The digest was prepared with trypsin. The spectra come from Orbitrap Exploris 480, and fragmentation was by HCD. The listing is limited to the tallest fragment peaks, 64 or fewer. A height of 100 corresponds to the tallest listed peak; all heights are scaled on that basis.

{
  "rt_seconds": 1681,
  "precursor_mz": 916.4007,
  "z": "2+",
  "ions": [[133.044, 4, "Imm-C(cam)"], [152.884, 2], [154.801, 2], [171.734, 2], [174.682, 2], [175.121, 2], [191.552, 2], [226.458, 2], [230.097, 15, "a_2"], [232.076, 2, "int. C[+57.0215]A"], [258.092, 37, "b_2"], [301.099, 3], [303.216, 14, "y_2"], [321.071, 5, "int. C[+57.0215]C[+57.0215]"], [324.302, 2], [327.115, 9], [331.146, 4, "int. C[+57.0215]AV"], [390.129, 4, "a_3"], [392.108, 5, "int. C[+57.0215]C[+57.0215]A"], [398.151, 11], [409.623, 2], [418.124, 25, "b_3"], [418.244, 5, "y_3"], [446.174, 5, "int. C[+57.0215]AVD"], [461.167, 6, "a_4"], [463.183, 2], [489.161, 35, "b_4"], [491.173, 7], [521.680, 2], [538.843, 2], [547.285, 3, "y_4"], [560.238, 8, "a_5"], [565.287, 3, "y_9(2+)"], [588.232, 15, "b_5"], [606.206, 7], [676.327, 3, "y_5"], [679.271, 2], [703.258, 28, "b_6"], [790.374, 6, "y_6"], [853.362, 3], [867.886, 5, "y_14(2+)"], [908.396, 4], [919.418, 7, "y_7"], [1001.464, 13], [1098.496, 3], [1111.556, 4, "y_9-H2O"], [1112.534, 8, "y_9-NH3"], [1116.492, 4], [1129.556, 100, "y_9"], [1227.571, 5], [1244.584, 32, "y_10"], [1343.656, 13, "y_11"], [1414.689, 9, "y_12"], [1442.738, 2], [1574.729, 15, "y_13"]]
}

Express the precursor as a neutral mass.
With 1.00728 as the proton mass, (m/z − 1.00728) × 2 = 1830.787 Da.

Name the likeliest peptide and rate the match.
  PC[+57.0215]C[+57.0215]AVDPIENEEDRK: almost certain